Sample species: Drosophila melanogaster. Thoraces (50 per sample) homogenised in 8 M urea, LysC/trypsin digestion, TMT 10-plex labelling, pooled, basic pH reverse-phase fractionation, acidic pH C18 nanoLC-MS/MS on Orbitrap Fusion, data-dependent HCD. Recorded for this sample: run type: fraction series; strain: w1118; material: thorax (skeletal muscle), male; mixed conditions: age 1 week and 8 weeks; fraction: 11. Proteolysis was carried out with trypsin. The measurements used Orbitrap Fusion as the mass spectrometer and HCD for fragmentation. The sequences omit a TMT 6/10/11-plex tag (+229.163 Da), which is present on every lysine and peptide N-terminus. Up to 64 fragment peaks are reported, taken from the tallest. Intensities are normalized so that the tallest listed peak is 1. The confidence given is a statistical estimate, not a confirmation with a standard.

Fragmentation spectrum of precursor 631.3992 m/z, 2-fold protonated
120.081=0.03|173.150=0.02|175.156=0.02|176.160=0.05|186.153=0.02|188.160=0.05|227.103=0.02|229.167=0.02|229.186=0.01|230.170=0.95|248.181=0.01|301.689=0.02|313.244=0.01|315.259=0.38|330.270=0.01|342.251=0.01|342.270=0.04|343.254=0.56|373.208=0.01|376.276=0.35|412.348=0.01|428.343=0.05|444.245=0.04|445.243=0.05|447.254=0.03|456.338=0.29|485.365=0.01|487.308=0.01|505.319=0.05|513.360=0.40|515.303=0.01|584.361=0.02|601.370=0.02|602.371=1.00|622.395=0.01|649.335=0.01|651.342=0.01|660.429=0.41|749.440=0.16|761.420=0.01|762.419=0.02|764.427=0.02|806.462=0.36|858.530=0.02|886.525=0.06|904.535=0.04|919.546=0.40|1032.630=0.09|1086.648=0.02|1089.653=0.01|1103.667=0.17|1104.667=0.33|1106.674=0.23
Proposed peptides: {"ILGFPEK": "99%"}
PTMs: only the fixed ones; Molecular formula: C55[13C]8H102N10[15N]2O14; Monoisotopic mass: 1260.7848 Da; Backbone bonds with an ion: 6 of 6; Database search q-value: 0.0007; Taxon: Drosophila melanogaster; Measured neutral mass: 1260.784 Da; Order taken from the database: none
Marked peaks:
120.08 → immonium F
227.10 → int(PE)
230.17 → cleaved tag
315.26 → a1
343.25 → b1
376.28 → y1
428.34 → a2
456.34 → b2
485.37 → a3
487.31 → y2-H2O
505.32 → y2
513.36 → b3
584.36 → y3-H2O
602.37 → y3
622.40 → p-H2O++
660.43 → b4
749.44 → y4
806.46 → y5
858.53 → a6
886.53 → b6
919.55 → y6